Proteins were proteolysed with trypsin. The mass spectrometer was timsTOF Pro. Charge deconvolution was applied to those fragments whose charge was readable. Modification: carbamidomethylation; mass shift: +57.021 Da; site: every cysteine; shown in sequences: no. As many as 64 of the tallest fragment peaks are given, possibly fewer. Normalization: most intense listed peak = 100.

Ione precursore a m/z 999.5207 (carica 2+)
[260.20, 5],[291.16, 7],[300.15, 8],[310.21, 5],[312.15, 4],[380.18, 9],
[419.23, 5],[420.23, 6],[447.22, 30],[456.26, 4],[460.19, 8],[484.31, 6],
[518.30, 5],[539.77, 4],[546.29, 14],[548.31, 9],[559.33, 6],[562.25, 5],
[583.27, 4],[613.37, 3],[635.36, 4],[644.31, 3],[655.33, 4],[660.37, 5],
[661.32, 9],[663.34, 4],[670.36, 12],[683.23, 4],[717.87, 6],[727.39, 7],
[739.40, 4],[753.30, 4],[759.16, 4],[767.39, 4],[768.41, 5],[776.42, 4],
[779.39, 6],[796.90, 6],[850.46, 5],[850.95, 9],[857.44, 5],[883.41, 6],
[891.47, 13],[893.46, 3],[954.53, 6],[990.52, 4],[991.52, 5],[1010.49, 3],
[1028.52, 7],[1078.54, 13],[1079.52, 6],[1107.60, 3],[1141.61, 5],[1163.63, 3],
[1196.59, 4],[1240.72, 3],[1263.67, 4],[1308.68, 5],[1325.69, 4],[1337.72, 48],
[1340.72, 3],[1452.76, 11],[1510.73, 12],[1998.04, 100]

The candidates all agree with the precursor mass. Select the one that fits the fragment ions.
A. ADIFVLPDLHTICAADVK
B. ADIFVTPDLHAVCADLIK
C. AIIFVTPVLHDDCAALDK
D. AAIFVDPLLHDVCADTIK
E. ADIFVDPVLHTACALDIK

E, that is, ADIFVDPVLHTACALDIK. The matched b and y ions number 5 for A, 7 for B, 0 for C, 1 for D and 14 for E.

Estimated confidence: 0.99
Marked peaks:
* 1998.04 = p
* 1337.72 = y12
* 447.22 = b4
* 546.29 = b5
* 891.47 = y8
* 1510.73 = b14
* 1452.76 = y13
* 661.32 = b6
* 460.19 = internal CALD
* 300.15 = b3
* 1028.52 = y9
* 717.87 = y13-H2O 2+
* 419.23 = a4
* 518.30 = a5
* 660.37 = y12-H2O 2+
* 310.21 = internal PVL
* 1141.61 = y10
* 857.44 = b8
* 260.20 = y2
* 776.42 = y14 2+
* 990.52 = p-H2O 2+
* 312.15 = internal VDP
* 1107.60 = b10